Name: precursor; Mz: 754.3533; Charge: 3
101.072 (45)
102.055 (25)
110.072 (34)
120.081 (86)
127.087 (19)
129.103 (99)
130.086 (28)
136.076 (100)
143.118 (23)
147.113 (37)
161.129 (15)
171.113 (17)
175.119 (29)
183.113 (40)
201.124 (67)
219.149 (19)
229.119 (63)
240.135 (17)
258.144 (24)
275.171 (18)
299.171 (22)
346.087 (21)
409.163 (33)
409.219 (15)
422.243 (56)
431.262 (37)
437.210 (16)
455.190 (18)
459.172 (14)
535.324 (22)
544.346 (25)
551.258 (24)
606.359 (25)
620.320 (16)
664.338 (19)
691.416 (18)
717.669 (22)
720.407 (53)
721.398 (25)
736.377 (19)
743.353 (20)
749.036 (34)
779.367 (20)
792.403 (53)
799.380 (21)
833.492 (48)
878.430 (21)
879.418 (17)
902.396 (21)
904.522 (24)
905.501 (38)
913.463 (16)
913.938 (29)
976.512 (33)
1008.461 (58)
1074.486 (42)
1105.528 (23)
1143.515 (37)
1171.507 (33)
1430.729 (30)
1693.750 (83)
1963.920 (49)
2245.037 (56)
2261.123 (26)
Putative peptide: LDDDDEKPEGDQALNALFQK (0.99)
Molecular formula: C96H149N25O38; Monoisotopic mass: 2260.0495 Da; Error: -5.1 ppm; Explained intensity: 42%; From protein: Phosphatase-like protein, putative (TB927.1.3200, Q4GYQ3); Protein positions: 150-169; Measured neutral mass: 2260.038 Da
Interpreted peaks: 101.072 (imm. Q) | 102.055 (imm. E) | 120.081 (imm. F) | 129.103 (y1-H2O) | 130.086 (y1-NH3) | 147.113 (y1) | 201.124 (a2) | 229.119 (b2) | 258.144 (y2-NH3) | 275.171 (y2) | 299.171 (internal ALN) | 346.087 (internal DDD) | 422.243 (y3) | 459.172 (b4) | 535.324 (y4) | 606.359 (y5) | 720.407 (y6) | 833.492 (y7) | 904.522 (y8) | 1008.461 (y18-NH3 2+) | 1074.486 (y19 2+) | 1430.729 (y13)

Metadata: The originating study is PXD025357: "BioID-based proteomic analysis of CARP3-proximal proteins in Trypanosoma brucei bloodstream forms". Organism: Trypanosoma brucei. Recorded for this sample: material: cells; time: bloodstream form. Enzyme used for proteolysis: trypsin. Source instrument: Q Exactive. Note that fragments of known charge are reported as if singly charged.